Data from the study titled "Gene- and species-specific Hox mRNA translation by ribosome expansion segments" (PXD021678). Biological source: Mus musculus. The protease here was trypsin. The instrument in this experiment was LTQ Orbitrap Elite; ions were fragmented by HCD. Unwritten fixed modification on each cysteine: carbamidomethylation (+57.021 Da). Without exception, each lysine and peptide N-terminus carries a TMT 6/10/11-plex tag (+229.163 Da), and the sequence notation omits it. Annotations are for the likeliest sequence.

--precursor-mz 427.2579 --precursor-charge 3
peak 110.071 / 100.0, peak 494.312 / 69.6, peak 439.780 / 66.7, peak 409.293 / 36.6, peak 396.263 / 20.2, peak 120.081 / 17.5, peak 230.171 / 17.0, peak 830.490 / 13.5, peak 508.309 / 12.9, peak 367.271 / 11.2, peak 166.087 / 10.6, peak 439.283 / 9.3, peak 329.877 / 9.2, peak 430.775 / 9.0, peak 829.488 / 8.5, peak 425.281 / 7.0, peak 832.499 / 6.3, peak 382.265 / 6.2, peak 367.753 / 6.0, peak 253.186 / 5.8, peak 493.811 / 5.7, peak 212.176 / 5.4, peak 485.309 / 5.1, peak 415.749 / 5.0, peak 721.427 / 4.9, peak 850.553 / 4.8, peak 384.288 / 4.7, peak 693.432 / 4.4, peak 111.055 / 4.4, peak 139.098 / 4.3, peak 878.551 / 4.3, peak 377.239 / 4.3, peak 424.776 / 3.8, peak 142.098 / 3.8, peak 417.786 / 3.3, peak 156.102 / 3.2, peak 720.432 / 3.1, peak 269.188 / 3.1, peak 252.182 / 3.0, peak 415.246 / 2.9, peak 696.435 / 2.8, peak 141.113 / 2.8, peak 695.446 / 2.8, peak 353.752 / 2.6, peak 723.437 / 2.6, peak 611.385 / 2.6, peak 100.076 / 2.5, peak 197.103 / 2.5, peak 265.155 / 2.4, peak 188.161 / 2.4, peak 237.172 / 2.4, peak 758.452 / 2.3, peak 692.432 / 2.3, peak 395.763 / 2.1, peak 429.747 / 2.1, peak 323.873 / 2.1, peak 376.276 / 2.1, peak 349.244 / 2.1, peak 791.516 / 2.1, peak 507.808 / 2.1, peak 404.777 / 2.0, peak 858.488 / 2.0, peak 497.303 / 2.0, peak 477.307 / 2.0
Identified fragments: y1 +F 166.087; y2 +V 265.155; b1 +F 377.239; b2++ +K 367.753; b3 +G 791.516; b3++ 396.263; b4 +S 878.551; b4++ 439.780; b5++ +H 508.309; b4-H2O++ 430.775; a1 349.244; a4 850.553; immonium H 110.071; immonium F 120.081; whole tag 230.171
Best candidate: FKGSHVF
Estimated confidence: 95%
Formula: C56[13C]8H96N12[15N]2O13 | Calculated monoisotopic mass: 1278.7490 Da | Backbone bonds with an ion: 6 of 6 | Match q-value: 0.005 | Species: Mus musculus | Observed mass: 1278.752 Da | Residues whose order the peaks leave open: none